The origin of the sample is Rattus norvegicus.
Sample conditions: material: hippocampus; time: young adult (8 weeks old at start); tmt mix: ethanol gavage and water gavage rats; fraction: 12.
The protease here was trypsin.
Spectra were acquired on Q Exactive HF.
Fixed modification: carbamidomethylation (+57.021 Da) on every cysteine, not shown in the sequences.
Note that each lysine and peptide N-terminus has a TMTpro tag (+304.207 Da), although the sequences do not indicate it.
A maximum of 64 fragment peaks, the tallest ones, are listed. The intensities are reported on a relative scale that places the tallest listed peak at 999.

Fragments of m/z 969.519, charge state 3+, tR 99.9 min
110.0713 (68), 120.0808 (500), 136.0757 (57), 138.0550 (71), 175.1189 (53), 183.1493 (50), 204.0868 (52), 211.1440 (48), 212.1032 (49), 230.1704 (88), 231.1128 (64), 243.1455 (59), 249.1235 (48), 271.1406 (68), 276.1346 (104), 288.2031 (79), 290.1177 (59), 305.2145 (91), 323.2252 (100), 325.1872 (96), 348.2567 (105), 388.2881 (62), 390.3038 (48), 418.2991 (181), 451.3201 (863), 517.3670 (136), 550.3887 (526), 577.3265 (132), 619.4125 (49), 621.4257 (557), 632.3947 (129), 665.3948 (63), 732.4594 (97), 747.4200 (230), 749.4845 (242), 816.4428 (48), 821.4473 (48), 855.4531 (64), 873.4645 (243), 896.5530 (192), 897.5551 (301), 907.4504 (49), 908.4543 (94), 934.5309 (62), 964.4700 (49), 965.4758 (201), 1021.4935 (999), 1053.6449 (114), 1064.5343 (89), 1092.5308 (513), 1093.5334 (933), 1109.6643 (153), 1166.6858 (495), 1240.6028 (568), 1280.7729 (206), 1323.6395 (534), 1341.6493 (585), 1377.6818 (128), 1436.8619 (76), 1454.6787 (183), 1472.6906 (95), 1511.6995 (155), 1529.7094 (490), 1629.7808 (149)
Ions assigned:
- 451.3201: y1 +K
- 550.3887: y2 +V
- 621.4257: y3 +A
- 749.4845: y4 +Q
- 896.5530: y5 +F
- 1109.6643: y8 +GGV
- 1166.6858: y9 +G
- 418.2991: b1 +I
- 517.3670: b2 +V
- 632.3947: b3 +D
- 747.4200: b4 +D
- 907.4504: b5 +C
- 964.4700: b6 +G
- 1021.4935: b7 +G
- 1092.5308: b8 +A
- 732.4594: y4-NH3
- 934.5309: y16-H2O++
- 390.3038: a1
- 1064.5343: a8
- 231.1128: FT-H2O internal
- 249.1235: FT internal
- 271.1406: GGGV internal
- 276.1346: FQ internal
- 290.1177: TMG internal
- 120.0808: Imm-F
- 305.2145: whole tag
Hits: {"IVDDCGGAFTMGVIGGGVFQAVK": 0.99}
Modifications: only the fixed ones
Calculated mass: 2905.5327 Da
Matched intensity: 50%
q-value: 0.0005
Protein: Translocase of inner mitochondrial membrane 17b (Timm17b, A0A8J8XD91)
Protein positions: 13-35
Species: Rattus norvegicus
Neutral mass: 2905.535 Da